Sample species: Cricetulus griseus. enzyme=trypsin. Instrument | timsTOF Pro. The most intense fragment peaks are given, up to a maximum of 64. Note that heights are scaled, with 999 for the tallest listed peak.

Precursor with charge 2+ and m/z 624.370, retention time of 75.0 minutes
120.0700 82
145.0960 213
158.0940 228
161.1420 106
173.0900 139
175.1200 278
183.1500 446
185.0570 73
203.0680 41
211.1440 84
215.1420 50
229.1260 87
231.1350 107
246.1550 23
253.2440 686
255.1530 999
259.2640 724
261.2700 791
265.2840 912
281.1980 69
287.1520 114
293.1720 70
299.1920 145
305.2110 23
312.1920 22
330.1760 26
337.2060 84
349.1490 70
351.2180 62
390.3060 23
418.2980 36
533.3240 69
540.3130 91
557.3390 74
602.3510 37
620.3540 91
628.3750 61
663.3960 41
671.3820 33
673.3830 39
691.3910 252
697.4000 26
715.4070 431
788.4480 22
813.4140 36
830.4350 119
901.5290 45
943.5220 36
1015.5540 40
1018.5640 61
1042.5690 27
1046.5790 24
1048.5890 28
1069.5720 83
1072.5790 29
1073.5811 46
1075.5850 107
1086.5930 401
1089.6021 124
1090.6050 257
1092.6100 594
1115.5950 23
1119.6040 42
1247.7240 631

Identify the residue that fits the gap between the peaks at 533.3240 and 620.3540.
The observed gap, 87.0300, agrees with the residue mass of serine (S), 87.0320.

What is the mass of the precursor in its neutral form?
Applying (m/z − 1.00728) × 2 yields 1246.725 Da.

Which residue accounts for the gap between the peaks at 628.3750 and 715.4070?
The separation is 87.0320, consistent with serine (S) at residue mass 87.0320.

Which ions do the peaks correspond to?
175.1200 is y1 +R, 246.1550 is y2 +A, 557.3390 is y5 +PIT, 628.3750 is y6 +A, 715.4070 is y7 +S, 830.4350 is y8 +D, 418.2980 is b1 +(+304.21)-I, 533.3240 is b2 +D, 620.3540 is b3 +S, 691.3910 is b4 +A, 788.4480 is b5 +P, 901.5290 is b6 +I, 158.0940 is y1-17, 229.1260 is y2-17, 330.1760 is y3-17, 540.3130 is y5-17, 697.4000 is y7-18, 813.4140 is y8-17, 602.3510 is b3-18, 673.3830 is b4-18, 390.3060 is a1, 663.3960 is a4, 1247.7240 is p, 305.2110 is cleaved tag

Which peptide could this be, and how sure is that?
(+304.21)-IDSAPITAR, 0.99

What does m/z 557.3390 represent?
m/z 557.3390 is labelled y5, which refers to the last 5 residues (PITAR), charge 1+.

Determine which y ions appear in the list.
y1, y2, y5, y6, y7 and y8.

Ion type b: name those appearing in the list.
b1, b2, b3, b4, b5 and b6.